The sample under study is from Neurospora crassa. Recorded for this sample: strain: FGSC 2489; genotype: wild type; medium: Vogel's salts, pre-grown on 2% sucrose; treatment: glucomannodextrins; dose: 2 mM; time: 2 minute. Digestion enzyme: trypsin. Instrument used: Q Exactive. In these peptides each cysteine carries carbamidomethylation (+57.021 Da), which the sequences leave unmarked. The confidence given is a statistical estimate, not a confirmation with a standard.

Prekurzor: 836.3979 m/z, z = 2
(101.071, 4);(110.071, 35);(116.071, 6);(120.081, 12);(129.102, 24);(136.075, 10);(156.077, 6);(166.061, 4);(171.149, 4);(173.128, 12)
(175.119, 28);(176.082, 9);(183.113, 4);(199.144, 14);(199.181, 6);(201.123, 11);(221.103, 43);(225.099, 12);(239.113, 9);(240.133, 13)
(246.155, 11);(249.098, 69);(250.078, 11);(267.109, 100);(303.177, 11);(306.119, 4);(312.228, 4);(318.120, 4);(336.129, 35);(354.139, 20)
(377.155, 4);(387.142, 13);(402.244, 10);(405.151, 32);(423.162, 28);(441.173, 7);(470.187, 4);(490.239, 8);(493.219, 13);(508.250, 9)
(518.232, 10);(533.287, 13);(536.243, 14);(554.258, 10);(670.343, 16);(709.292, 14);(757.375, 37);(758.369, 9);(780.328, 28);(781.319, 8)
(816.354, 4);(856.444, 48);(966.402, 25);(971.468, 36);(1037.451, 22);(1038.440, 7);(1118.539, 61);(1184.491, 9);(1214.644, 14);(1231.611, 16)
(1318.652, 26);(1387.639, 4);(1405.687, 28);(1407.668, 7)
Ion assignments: 175.119 [y1], 303.177 [y2], 402.244 [y3], 533.287 [y4], 670.343 [y5], 757.375 [y6], 856.444 [y7], 971.468 [y8], 1118.539 [y9], 1231.611 [y10], 1318.652 [y11], 1405.687 [y12], 267.109 [b2], 354.139 [b3], 441.173 [b4], 554.258 [b5], 816.354 [b7], 249.098 [b2-H2O], 336.129 [b3-H2O], 423.162 [b4-H2O], 536.243 [b5-H2O], 239.113 [a2], 173.128 [int. SI-CO], 183.113 [int. SI-H2O], 201.123 [int. SI], 225.099 [int. HS], 101.071 [imm(Q)], 110.071 [imm(H)], 120.081 [imm(F)]
Best hit: EHSSIFDVSHMVQR
Match confidence: secure
Close rivals: none
Mods: none
Theoretical neutral mass: 1670.7835 Da
Error: -1.3 ppm
Backbone bonds with an ion: 12 of 13
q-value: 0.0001
Source protein: Aminomethyltransferase (NCU02727, Q7SGC2)
Location: 126-139
Protein's organism: Neurospora crassa
Precursor neutral mass: 1670.781 Da
Stretches of unproven order: E1-H2